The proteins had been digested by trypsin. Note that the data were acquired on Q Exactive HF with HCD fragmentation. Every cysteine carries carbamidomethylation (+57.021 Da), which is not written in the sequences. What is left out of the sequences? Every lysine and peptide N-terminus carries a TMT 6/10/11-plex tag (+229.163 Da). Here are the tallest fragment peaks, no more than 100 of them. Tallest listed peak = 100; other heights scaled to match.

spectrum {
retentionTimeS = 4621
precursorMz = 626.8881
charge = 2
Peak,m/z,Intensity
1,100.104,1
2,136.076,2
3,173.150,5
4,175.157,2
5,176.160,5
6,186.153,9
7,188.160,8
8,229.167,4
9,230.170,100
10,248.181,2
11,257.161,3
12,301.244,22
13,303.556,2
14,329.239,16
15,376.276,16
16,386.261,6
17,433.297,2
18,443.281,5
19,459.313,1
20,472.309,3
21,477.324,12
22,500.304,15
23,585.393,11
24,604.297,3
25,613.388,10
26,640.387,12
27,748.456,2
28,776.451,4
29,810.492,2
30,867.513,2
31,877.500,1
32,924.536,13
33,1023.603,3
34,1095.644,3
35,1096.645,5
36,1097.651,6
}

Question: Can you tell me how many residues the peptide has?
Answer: Number of residues: 8.

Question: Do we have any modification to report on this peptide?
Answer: None to report.

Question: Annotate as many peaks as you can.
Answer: 376.276 [y1 +K]; 477.324 [y2 +T]; 640.387 [y3 +Y]; 810.492 [y5 +GI]; 867.513 [y6 +G]; 924.536 [y7 +G]; 329.239 [b1 +V]; 386.261 [b2 +G]; 443.281 [b3 +G]; 500.304 [b4 +G]; 613.388 [b5 +I]; 776.451 [b6 +Y]; 877.500 [b7 +T]; 459.313 [y2-H2O]; 301.244 [a1]; 472.309 [a4]; 585.393 [a5]; 748.456 [a6]; 136.076 [imm Y]; 230.170 [whole tag]

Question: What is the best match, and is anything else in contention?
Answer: VGGGIYTK
Match probability: 99%

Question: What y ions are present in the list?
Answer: y1, y2, y3, y5, y6 and y7.

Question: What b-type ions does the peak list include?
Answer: b1, b2, b3, b4, b5, b6 and b7.

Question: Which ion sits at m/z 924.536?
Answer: mz=924.536; ion=y7; description=the last 7 residues (GGGIYTK), charge 1+

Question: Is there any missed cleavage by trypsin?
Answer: The peptide contains none.